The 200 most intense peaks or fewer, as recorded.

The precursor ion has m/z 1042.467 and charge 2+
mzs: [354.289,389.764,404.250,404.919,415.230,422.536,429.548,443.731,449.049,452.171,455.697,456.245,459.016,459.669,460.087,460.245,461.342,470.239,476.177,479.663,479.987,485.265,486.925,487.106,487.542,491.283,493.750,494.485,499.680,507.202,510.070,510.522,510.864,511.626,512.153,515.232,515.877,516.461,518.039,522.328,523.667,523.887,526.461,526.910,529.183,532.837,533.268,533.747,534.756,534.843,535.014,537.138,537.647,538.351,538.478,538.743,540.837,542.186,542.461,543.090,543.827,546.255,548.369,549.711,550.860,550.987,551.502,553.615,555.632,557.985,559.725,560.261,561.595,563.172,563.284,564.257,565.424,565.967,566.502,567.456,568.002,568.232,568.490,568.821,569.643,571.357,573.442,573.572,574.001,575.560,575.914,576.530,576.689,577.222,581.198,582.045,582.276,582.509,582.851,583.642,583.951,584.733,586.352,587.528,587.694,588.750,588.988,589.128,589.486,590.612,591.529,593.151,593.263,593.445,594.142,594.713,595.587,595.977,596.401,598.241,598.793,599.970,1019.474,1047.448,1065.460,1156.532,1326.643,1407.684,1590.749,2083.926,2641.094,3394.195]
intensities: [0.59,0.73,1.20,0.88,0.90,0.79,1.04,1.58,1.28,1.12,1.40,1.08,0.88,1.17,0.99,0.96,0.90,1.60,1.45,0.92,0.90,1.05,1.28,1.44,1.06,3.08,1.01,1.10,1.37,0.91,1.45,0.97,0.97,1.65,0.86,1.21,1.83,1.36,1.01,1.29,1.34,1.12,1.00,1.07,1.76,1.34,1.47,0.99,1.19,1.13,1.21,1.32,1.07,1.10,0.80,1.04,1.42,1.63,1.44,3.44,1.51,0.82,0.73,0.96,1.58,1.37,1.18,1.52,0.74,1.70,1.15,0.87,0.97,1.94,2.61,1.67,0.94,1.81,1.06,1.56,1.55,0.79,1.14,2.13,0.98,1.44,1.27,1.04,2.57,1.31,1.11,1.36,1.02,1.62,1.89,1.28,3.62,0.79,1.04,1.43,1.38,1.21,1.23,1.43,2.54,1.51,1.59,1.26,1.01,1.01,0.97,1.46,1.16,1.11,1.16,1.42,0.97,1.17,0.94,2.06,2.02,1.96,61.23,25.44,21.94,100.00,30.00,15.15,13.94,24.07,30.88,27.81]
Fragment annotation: 404.250 y_4; 476.177 b_5-H2O; 491.283 y_5; 577.222 b_6-H2O; 1019.474 y_10; 1047.448 b_10-H2O; 1065.460 b_10; 1156.532 y_11; 1326.643 y_13; 1590.749 y_15; 2083.926 parent
Sequence: GTYGDTYGIHGNNNESSIGK, 0.90
Share of listed intensity explained: 56%; Cleavages seen: 6 of 19; Protein's organism: Clostridioides difficile; Measured neutral mass: 2082.919 Da; Order not shown by the fragments: G1-D5, T6-Y7, G8-I9, G11-E15, S17-K20

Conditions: The specimen is from Clostridioides difficile 630. The study compares the proteomes of Peptoclostridium difficile vegetative cells and spores. 15N-labelled vegetative cells are mixed with unlabelled spores for relative quantification of proteins shared or specific to each cell form. Sample conditions: strain: 630; method: 15N metabolic labelling; ZIC-HILIC fractionation; nanoLC FT-ICR MS/MS. Enzyme: trypsin.